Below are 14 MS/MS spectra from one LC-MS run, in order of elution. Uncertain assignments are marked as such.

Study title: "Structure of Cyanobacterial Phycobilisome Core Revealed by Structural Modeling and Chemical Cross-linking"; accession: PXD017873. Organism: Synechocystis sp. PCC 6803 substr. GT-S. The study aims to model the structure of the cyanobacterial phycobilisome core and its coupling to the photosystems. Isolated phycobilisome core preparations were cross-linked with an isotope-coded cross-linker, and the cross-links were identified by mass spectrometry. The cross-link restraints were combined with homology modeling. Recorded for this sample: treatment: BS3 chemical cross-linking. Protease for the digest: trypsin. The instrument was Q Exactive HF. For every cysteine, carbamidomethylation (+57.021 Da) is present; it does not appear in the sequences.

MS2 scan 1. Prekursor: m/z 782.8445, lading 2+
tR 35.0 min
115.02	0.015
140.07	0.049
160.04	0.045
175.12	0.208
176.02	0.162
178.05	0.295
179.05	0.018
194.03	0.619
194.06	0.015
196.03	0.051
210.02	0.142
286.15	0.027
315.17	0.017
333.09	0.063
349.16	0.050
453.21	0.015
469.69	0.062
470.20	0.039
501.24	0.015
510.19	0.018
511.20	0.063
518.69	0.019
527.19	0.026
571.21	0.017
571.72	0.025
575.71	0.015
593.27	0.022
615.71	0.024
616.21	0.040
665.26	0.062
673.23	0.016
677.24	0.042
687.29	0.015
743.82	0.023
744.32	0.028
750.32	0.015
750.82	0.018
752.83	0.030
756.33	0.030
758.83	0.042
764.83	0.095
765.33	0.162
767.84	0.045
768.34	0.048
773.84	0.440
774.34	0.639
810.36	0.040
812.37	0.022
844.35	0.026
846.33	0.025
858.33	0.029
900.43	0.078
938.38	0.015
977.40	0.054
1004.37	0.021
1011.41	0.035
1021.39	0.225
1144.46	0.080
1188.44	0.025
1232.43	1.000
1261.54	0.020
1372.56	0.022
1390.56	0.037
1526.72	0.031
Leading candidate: not identified
Neutral mass: 1563.674 Da

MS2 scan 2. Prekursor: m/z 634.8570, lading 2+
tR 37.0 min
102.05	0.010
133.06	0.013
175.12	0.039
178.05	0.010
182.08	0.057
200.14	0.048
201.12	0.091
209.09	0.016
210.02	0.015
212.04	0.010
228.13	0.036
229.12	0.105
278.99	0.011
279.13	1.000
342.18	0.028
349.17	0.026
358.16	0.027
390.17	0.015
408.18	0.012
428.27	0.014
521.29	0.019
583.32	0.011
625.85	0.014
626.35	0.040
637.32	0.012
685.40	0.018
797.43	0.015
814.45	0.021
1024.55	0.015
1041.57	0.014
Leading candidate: NINIEASVPRR
Estimated probability: 99%
Theoretical neutral mass: 1267.6997 Da | From protein: Phycobilisome rod-core linker polypeptide CpcG (cpcG, P73093) | Neutral mass: 1267.699 Da
Ions assigned:
175.12: y1
428.27: y3
685.40: y6
814.45: y7
1041.57: y9
521.29: y9++
228.13: b2
342.18: b3
797.43: y7-NH3
1024.55: y9-NH3
637.32: b6-H2O
200.14: a2
625.85: prec-H2O++
102.05: E immonium

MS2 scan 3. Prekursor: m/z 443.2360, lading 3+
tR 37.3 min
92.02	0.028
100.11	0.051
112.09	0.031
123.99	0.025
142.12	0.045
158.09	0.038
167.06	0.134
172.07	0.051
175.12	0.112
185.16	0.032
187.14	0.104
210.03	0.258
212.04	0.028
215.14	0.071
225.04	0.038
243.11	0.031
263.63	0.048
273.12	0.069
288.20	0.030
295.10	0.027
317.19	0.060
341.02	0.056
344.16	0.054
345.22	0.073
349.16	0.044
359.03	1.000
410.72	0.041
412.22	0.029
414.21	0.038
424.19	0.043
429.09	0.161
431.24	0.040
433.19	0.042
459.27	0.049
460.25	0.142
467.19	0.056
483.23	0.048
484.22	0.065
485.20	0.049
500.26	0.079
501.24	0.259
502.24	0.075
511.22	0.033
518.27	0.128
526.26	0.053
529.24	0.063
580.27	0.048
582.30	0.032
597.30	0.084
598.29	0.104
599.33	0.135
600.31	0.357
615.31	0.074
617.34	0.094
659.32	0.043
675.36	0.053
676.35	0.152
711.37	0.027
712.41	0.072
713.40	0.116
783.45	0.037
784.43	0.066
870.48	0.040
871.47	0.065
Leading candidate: no reliable match
Neutral mass: 1326.686 Da

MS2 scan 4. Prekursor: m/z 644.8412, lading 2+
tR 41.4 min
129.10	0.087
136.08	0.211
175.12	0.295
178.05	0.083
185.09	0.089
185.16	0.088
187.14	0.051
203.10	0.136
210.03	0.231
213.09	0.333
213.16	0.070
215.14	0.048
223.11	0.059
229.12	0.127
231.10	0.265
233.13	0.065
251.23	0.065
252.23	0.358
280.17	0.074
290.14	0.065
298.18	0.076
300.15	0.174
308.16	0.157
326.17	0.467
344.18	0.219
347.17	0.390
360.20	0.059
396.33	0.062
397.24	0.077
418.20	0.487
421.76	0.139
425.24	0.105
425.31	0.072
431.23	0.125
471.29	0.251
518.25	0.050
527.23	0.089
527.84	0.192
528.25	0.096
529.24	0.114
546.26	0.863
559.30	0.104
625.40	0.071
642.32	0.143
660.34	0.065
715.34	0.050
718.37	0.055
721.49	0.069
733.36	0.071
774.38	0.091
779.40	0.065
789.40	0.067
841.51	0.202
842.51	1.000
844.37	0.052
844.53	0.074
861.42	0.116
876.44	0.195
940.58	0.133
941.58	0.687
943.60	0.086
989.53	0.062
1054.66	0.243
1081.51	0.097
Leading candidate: LDALSATVAEGNK
Estimated probability: 90%
Theoretical neutral mass: 1287.6670 Da | From protein: C-phycocyanin beta subunit (cpcB, Q54714) | Neutral mass: 1287.668 Da
Ions assigned:
718.37: y7
789.40: y8
876.44: y9
989.53: y10
229.12: b2
300.15: b3
129.10: y1-H2O

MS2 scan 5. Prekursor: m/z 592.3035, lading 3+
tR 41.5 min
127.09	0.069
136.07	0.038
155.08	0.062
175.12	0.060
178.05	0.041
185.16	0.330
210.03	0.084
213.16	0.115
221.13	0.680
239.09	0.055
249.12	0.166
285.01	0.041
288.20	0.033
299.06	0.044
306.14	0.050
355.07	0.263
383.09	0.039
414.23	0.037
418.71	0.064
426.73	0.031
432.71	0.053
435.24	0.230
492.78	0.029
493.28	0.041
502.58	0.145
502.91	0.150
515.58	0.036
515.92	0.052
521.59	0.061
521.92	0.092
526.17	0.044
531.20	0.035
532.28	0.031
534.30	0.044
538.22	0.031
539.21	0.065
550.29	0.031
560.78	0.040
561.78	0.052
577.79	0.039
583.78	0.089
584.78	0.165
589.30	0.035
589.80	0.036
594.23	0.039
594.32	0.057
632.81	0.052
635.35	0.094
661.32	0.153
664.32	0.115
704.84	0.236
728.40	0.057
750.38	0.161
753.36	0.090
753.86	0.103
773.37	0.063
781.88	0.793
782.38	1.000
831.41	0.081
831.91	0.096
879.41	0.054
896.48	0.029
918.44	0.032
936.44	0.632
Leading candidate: IVGPSGSNAGWAYRPSR
Estimated probability: 99%
Theoretical neutral mass: 1773.8911 Da | From protein: Phycobilisome 32.1 kDa linker polypeptide, phycocyanin-associated, rod 1 (cpcC1, P73203) | Neutral mass: 1773.889 Da
Ions assigned:
175.12: y1
532.28: y9++
589.30: y10++
632.81: y11++
661.32: y12++
704.84: y13++
753.36: y14++
502.58: y14+++
781.88: y15++
521.59: y15+++
831.41: y16++
213.16: b2
773.37: y15-NH3++
493.28: b6-H2O
185.16: a2
136.07: Y immonium
502.91: y14+++ iso1
521.92: y15+++ iso1
589.80: y10++ iso1
753.86: y14++ iso1
782.38: y15++ iso1
831.91: y16++ iso1

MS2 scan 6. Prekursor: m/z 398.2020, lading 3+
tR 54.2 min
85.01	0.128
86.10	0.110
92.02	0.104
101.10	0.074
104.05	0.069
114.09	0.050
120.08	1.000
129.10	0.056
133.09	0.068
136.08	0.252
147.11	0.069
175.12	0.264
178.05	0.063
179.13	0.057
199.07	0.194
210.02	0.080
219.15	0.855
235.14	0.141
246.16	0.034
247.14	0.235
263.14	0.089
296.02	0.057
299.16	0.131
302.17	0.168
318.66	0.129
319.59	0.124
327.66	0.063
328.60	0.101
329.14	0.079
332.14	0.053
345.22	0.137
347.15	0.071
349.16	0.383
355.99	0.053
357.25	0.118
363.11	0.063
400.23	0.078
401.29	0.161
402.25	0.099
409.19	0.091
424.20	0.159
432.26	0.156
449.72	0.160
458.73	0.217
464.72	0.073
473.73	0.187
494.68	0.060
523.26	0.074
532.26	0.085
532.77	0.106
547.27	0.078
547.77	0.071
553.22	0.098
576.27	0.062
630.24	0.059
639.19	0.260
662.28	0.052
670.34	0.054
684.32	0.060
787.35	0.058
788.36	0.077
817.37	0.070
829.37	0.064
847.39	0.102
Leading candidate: VFVYEVSGLR with an aluminium ion in place of three protons (+23.958 Da) (unlocalised)
Estimated probability: 90%
From protein: Phycobilisome 8.9 kDa linker polypeptide, phycocyanin-associated, rod (cpcD, P73202) | Neutral mass: 1191.584 Da
Ions assigned:
175.12: y1
345.22: y3
432.26: y4
684.32: y6
847.39: y7
424.20: y7++
473.73: y8++
547.27: y9++
247.14: b2
662.28: b5
829.37: y7-H2O
464.72: y8-H2O++
219.15: a2
235.14: int VY-CO
263.14: int VY
86.10: L/I immonium
120.08: F immonium
136.08: Y immonium

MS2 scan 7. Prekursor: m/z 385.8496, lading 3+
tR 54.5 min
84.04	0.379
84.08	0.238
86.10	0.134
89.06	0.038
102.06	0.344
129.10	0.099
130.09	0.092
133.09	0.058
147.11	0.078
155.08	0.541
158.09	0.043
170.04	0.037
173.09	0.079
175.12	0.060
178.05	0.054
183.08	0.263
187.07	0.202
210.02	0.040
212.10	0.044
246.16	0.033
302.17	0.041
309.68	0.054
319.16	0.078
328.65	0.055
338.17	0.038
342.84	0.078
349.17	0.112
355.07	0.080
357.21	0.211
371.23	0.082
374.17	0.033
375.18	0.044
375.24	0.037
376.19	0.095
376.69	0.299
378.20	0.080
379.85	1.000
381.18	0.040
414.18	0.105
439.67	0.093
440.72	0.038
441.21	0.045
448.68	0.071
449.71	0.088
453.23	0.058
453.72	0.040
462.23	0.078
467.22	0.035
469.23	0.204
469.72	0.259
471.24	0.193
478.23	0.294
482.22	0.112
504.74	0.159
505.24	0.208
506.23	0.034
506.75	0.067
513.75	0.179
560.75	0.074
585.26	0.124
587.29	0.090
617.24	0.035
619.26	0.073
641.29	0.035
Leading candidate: EAGELPFNIK, carrying a calcium ion in place of two protons (+37.947 Da) at an undetermined site
Estimated probability: 30%
Other candidates: another sequence or form (confidence 70%)
Neutral mass: 1154.527 Da
Ions assigned:
147.11: y1
309.68: y5++
478.23: y8++
319.16: y8+++
513.75: y9++
342.84: y9+++
129.10: y1-H2O
130.09: y1-NH3
357.21: y3-NH3
440.72: y7-H2O++
441.21: y7-NH3++
469.23: y8-H2O++
469.72: y8-NH3++
504.74: y9-H2O++
505.24: y9-NH3++
183.08: b2-H2O
102.06: a1
173.09: a2
379.85: prec-H2O+++
84.04: E-H2O immonium
84.08: K-NH3 immonium
86.10: L/I immonium

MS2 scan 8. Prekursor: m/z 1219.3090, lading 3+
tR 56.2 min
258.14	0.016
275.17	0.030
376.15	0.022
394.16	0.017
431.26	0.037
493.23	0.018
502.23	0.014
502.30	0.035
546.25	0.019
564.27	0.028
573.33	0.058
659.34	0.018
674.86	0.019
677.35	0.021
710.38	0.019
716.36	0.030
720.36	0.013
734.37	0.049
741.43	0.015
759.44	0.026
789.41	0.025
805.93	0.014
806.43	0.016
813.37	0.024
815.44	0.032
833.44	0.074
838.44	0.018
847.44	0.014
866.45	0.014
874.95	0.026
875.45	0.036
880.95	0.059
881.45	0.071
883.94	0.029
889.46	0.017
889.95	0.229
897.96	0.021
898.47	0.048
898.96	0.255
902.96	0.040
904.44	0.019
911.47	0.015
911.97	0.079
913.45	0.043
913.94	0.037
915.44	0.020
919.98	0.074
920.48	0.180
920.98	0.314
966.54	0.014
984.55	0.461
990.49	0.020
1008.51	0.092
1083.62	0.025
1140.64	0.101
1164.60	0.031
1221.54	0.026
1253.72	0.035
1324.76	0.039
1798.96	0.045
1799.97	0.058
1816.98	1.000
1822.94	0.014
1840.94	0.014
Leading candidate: ETYVALGVPGASVAAGVQKMKEAALDIVNDPNGITR picked at isotope +1
Estimated probability: 50%
Other candidates: ETYVALGVPGASVAAGVQKMKEAALDIVNDPN(deam)GITR (confidence 10%); another sequence or form (confidence 40%)
Neutral mass: 3654.905 Da (M+1 peak)
Ions assigned for the first candidate:
394.16: b3
493.23: b4
564.27: b5
677.35: b6
734.37: b7
833.44: b8
1798.96: b19
376.15: b3-H2O
546.25: b5-H2O
659.34: b6-H2O
716.36: b7-H2O
815.44: b8-H2O
1799.97: b19 iso1

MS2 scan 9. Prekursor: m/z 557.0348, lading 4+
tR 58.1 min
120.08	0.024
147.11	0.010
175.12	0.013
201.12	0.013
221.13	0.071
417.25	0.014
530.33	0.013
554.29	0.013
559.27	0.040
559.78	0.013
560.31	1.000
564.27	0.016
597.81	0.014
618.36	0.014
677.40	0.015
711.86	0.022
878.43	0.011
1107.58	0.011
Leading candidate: NWLKQDYAVSPEELLLER, carrying a sodium ion in place of a proton (+21.982 Da) at an undetermined site
Estimated probability: 40%
Other candidates: another sequence or form (confidence 60%)
Neutral mass: 2224.110 Da
Ions assigned:
175.12: y1
417.25: y3
530.33: y4
1107.58: y9
554.29: y9++
559.78: b9++
711.86: y12-H2O++

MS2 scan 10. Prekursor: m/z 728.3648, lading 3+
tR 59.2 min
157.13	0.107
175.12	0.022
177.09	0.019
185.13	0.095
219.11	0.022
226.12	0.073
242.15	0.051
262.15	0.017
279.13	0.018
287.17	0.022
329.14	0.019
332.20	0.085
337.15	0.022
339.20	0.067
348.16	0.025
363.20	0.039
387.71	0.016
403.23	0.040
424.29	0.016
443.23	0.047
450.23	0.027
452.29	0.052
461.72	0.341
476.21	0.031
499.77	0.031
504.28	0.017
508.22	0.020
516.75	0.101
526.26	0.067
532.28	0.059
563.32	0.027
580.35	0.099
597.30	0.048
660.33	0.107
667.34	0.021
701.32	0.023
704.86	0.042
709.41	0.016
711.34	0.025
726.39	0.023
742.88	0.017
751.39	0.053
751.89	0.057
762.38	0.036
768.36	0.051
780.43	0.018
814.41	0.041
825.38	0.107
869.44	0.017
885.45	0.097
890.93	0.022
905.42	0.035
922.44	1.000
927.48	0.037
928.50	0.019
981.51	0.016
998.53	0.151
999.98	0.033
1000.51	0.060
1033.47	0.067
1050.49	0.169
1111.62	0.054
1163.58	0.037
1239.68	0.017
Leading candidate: not identified
Neutral mass: 2182.073 Da

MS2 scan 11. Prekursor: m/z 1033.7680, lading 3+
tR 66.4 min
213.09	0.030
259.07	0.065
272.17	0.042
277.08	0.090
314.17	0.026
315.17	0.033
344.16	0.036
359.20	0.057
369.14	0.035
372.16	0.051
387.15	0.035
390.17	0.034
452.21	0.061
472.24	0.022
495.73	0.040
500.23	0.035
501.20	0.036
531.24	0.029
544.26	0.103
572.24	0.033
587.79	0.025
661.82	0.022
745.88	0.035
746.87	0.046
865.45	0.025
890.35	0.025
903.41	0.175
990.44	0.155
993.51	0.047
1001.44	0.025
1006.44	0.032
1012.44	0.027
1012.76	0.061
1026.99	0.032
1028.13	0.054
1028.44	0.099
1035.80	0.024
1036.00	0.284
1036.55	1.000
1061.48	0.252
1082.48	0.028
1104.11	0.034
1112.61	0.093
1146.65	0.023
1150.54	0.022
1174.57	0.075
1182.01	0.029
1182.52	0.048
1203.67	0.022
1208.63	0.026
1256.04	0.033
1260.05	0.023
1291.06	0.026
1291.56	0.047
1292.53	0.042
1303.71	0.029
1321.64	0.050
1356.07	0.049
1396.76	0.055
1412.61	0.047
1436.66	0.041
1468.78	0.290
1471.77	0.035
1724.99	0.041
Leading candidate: EM(ox)IEAMAEDSSLNSTDFIASPFDHMTR with a potassium ion in place of a proton (+37.956 Da); the site is not settled
Estimated probability: 40%
Other candidates: another sequence or form (confidence 60%)
Neutral mass: 3098.282 Da
Ions assigned:
544.26: y4
903.41: y7
452.21: y7++
990.44: y8
495.73: y8++
1061.48: y9
531.24: y9++
1174.57: y10
587.79: y10++
1321.64: y11
1436.66: y12
277.08: b2
390.17: b3
213.09: b2-CH4SO
259.07: b2-H2O
372.16: b3-H2O
501.20: b4-H2O
572.24: b5-H2O
1012.44: prec-CH4SO+++
314.17: int IEA
315.17: int SLN
1012.76: prec-CH4SO+++ iso1

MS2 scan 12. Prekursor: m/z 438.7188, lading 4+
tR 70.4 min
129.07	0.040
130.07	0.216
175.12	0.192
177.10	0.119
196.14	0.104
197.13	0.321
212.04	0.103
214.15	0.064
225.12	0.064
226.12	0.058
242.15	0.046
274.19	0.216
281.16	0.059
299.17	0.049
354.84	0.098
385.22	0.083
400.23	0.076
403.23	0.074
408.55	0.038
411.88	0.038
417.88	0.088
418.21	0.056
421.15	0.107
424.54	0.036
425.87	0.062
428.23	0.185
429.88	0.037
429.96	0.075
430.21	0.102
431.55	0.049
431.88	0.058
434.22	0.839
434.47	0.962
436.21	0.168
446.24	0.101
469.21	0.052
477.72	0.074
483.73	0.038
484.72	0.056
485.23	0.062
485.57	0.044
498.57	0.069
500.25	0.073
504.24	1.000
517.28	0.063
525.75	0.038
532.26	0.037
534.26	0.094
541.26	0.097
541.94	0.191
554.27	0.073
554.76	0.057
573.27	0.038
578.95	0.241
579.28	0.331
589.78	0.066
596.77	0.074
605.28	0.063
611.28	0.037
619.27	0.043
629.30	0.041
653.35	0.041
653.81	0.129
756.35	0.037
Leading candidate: no peptide assigned
Neutral mass: 1750.846 Da

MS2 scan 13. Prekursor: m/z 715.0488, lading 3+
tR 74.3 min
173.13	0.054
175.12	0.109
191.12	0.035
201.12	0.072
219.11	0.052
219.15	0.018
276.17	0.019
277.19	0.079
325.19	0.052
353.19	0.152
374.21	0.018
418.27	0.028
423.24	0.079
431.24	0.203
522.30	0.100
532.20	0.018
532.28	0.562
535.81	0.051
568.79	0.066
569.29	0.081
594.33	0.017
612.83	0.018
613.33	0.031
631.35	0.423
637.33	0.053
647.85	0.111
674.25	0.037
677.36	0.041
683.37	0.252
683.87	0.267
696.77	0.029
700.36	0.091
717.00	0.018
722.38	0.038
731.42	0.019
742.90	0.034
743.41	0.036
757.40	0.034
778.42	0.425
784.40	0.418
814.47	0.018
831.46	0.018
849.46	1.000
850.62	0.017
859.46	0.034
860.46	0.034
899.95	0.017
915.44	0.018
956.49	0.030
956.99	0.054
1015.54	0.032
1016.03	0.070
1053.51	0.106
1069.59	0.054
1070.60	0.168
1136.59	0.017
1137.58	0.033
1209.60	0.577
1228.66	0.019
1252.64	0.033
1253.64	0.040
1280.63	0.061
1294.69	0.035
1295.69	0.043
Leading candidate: YLSPGELDRIKAFVTGGAAR, carrying a sodium ion in place of a proton (+21.982 Da) at an undetermined site
Estimated probability: 40%
Other candidates: another sequence or form (confidence 60%)
Neutral mass: 2142.125 Da
Ions assigned:
175.12: y1
374.21: y4
431.24: y5
532.28: y6
631.35: y7
778.42: y8
849.46: y9
647.85: b11++
683.37: b12++
173.13: int LS-CO
191.12: int AF-CO
201.12: int LS
219.11: int AF
683.87: b12++ iso1

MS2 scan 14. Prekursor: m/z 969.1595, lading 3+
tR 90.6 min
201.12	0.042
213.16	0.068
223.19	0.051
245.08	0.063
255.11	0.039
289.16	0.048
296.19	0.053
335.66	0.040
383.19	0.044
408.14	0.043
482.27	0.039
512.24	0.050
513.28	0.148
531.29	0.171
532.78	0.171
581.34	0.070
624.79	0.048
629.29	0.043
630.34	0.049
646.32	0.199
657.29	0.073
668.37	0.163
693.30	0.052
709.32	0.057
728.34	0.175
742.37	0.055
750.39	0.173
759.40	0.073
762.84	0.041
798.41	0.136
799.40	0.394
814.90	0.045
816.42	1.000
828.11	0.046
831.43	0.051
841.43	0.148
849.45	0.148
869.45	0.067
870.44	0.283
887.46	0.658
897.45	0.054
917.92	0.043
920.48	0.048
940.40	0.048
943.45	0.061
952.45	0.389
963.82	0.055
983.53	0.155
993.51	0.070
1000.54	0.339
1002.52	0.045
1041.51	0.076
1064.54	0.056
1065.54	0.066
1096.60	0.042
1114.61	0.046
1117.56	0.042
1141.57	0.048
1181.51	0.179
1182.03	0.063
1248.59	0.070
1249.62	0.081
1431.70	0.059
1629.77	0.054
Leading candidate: unknown
Neutral mass: 2904.457 Da